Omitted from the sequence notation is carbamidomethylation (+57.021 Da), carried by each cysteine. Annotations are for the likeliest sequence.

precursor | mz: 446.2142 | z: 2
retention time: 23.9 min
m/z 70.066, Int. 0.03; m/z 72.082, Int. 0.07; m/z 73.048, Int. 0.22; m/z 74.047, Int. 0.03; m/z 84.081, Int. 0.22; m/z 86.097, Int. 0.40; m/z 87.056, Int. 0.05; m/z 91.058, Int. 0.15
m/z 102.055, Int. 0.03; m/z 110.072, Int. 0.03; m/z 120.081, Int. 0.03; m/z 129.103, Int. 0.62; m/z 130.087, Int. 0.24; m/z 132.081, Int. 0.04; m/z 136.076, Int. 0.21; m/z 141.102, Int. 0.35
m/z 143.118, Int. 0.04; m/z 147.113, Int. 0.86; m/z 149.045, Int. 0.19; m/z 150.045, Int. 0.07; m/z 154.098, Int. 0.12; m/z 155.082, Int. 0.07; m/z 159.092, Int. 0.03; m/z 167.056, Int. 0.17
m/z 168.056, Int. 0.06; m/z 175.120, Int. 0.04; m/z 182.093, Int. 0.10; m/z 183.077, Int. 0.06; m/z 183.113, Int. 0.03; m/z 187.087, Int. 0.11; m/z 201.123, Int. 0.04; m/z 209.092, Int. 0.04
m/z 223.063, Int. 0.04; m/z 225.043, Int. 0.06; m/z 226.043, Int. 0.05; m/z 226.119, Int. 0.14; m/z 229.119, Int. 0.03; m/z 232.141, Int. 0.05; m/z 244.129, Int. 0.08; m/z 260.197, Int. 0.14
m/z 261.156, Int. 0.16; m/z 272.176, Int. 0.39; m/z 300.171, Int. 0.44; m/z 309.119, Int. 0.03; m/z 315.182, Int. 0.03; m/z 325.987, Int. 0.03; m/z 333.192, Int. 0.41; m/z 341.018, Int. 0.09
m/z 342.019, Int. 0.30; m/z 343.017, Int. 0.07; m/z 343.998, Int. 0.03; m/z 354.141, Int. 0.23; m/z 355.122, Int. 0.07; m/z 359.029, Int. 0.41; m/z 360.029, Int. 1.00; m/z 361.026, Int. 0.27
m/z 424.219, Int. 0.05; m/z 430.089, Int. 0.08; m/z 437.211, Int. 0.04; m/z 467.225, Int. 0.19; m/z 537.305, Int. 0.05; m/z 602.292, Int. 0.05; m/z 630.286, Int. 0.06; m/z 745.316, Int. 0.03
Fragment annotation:
y(1) 147.113
y(2) 261.156
y(3) 424.219
y(4) 537.305
b(2) 183.077
b(4) 355.122
b(7) 745.316
y(1)-H2O 129.103
y(1)-NH3 130.087
y(2)-NH3 244.129
a(2) 155.082
parent-H2O^2 437.211
immonium K-NH3 84.081
immonium L/I 86.097
immonium N 87.056
immonium Y 136.076
Peptide call: (-17.03)-QAGDLYNK (confidence 99%)
Chemical formula: C39H58N10O14 | Calculated mass: 890.4134 Da | Precursor error: +0.5 ppm | Intensity explained: 33% | Bond coverage: 5 of 7 | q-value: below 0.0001 | Precursor neutral mass: 890.414 Da

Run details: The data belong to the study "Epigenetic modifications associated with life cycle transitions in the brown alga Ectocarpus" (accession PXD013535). Organism: Ectocarpus siliculosus. The peptides come from proteins digested with trypsin. The measurements used Q Exactive HF-X as the mass spectrometer and HCD for fragmentation.